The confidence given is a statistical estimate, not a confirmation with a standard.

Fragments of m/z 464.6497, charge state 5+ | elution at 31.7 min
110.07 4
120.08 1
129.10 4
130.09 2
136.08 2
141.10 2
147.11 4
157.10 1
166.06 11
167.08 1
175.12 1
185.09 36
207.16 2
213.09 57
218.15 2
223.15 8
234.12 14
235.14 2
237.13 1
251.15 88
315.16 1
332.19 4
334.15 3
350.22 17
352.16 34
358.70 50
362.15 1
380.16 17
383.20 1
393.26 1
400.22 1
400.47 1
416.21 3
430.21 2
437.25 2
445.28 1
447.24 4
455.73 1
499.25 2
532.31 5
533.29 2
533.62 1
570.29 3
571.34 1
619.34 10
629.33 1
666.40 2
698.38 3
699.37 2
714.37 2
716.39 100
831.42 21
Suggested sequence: ERPPIEPEETPPRPSLYRR
ID confidence: 60%
Measured neutral mass: 2318.212 Da
What each peak is: [(175.12, "y1"), (571.34, "y9 2+"), (533.29, "y13 3+"), (383.20, "b3"), (136.08, "Imm-Y")]

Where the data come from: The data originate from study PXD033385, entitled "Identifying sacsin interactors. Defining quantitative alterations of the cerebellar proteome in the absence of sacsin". Species in the dataset: Homo sapiens and Mus musculus. The peptides come from proteins digested with trypsin. The method of fragmentation was HCD.